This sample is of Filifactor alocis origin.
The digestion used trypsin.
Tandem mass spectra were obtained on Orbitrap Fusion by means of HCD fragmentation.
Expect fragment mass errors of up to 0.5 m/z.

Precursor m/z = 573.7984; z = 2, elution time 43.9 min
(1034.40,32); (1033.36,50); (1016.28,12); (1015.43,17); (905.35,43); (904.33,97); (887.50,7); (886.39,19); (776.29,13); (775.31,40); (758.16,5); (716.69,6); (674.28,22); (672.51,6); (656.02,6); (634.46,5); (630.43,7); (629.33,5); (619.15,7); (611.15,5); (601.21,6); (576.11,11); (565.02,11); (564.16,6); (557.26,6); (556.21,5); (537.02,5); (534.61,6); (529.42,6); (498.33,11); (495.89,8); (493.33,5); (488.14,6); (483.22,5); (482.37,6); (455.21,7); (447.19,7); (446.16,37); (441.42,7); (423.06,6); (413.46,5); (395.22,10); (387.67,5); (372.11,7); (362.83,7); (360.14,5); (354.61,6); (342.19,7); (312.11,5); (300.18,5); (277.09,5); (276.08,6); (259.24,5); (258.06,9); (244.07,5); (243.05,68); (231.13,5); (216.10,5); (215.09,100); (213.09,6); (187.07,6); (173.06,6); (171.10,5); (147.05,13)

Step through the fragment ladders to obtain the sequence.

The precursor is at m/z 573.7984, its charge is 2+, and its neutral mass is 1145.582 Da.

Take water plus a proton (19.018) as the start and read the y series from the C-terminus:
y1 147.05: +128.03 = K/Q
y2 276.08: +129.03 = E
y4 446.16: +170.08 = perhaps A + V, or G + L/I (order unknown)
y6 674.28: +228.12 = perhaps D + L/I, or E + V, or M + P, or N + N (order unknown)
y7 775.31: +101.03 = T
y8 904.33: +129.02 = E
y9 1033.36: +129.03 = E
Remainder from the last y ion to MH+: 113.23 = L/I

The steps fix LEET[228.12][170.08]E(K/Q), where a mass stands for residues that they leave open. Mass does not tell L from I, so L stands for either.

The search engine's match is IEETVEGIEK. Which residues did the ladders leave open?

VE weighs 228.111, for the gap of 228.12.
GI weighs 170.106, for the gap of 170.08.
Whole peptide: calculated 1145.582 Da, measured 1145.582.

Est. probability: 99%
Peak identities: y1 = 147.05, a2 = 215.09, b2 = 243.05, y2-H2O = 258.06, y2 = 276.08, y4 = 446.16, y4 13C = 447.19, b4-H2O = 455.21, y5-H2O = 557.26, p-H2O++ = 565.02, y6 = 674.28, y7 = 775.31, y7 13C = 776.29, y8-H2O = 886.39, y8-H2O 13C = 887.50, y8 = 904.33, y8 13C = 905.35, y9-H2O = 1015.43, y9-H2O 13C = 1016.28, y9 = 1033.36, y9 13C = 1034.40